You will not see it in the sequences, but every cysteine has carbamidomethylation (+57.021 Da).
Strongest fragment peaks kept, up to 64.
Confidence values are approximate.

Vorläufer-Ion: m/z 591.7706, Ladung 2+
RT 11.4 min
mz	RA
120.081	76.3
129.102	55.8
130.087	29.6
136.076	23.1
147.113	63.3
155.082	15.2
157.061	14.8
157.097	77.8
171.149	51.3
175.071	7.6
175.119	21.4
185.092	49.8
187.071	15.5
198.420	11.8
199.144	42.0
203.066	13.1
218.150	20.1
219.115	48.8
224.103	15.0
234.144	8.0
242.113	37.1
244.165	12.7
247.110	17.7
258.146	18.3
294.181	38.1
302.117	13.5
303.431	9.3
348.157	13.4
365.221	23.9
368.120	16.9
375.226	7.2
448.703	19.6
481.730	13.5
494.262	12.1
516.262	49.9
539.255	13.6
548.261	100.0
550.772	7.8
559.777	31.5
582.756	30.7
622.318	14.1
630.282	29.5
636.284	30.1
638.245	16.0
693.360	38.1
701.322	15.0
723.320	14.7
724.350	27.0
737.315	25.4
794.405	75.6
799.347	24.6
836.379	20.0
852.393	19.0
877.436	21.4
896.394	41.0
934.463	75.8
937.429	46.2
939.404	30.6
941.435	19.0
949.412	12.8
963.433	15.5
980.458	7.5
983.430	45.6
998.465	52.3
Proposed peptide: SPGM(+15.99)TAQEAFK
Probability correct: 90%
Modified residues: oxidation on M4
Molecular formula: C50H79N13O18S
Calculated mass: 1181.5387 Da
Precursor error: -10.2 ppm
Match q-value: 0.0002
Peak annotations:
548.261 y10++
157.097 a2
120.081 imm. F
934.463 y9-CH4SO
794.405 y7
147.113 y1
129.102 y1-H2O
998.465 y9
516.262 y10-CH4SO++
185.092 b2
693.360 y6
294.181 y2
242.113 b3
559.777 precursor-CH4SO++
130.087 y1-NH3
365.221 y3
877.436 y8-CH4SO
941.435 y8
224.103 b3-H2O
622.318 y5
539.255 y10-H2O++
302.117 PGM(+15.99) internal
494.262 y4
980.458 y9-H2O
Further peaks fit a co-eluting peptide: M(+15.99)VTVVCDESK (2+, m/z 592.27): y2 234.144, b2 247.110, b3 348.157, y5 638.245, y6 737.315, y7 836.379, y8 937.429

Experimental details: Protease for the digest: trypsin. Fragmentation method: HCD.